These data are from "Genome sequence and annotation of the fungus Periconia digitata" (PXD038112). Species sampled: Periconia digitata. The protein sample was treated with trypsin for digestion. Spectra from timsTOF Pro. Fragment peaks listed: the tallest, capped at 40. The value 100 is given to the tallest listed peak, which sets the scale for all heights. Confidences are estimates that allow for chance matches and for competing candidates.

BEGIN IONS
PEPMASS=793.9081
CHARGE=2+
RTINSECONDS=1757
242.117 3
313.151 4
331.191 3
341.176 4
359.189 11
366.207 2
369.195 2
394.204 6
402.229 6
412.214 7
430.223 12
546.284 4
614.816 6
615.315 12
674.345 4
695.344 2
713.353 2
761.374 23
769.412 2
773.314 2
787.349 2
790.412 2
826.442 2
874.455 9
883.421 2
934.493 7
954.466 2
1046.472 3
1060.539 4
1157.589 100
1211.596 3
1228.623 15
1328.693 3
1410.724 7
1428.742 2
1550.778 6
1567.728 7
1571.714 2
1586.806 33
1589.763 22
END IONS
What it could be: {"ASTVAPWLSQGDVAGK": "99%"}
PTMs: none
Molecular formula: C70H111N19O23
Monoisotopic mass: 1585.8100 Da
Mass error: -5.3 ppm
Explained intensity: 73%
Cleavages seen: 8 of 15
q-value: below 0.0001
Taxon: Periconia digitata
Explained peaks:
b(4)-H2O	341.176
b(4)	359.189
a(5)	402.229
b(5)-H2O	412.214
b(5)	430.223
y(6)	546.284
y(12)²⁺	614.816
y(7)	674.345
b(7)-H2O	695.344
b(7)	713.353
y(8)	761.374
b(8)	826.442
y(9)	874.455
y(10)	1060.539
y(11)	1157.589
y(12)-NH3	1211.596
y(12)	1228.623
y(14)-H2O	1410.724
y(14)	1428.742
parent	1586.806